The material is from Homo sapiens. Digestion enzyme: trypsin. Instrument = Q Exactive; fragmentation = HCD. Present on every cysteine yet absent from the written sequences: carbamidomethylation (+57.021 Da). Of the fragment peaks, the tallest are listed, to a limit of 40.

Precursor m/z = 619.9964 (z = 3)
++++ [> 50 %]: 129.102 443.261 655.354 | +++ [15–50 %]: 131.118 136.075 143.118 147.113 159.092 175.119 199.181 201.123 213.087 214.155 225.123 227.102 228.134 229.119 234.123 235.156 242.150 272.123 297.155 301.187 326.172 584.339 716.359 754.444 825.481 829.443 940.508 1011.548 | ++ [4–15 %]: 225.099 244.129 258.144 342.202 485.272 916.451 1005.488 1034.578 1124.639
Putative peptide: DKFPEVIINFPDPAQK, probability 90%
PTMs: none | Formula: C87H132N20O25 | Calculated monoisotopic mass: 1856.9672 Da | Cleavages seen: 6 of 15 | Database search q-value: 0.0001 | From protein: Vigilin (HDLBP, Q00341) | Neutral mass: 1856.967 Da
Labelled peaks: 129.102 (y1-H2O); 147.113 (y1); 227.102 (b2-NH3); 244.129 (b2); 258.144 (y2-NH3); 297.155 (int(PAQ)); 326.172 (int(PEV)); 342.202 (int(EVI)); 443.261 (y4); 716.359 (b6); 829.443 (b7); 916.451 (y8)